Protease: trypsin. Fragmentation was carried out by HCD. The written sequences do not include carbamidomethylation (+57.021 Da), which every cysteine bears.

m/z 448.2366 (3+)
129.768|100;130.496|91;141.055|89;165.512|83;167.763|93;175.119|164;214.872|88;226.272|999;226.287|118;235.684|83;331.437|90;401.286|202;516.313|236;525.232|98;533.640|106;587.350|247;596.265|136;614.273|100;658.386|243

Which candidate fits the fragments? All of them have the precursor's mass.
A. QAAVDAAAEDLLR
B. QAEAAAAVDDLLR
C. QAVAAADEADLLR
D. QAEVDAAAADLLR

D (QAEVDAAAADLLR). Matched b and y fragment ions: 3 for A, 3 for B, 4 for C and 6 for D.

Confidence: 0.99
Ion assignments: y1+ = 175.12, y3+ = 401.29, y4+ = 516.31, b5-H2O+ = 525.23, y5+ = 587.35, b6-H2O+ = 596.27, b6+ = 614.27, y6+ = 658.39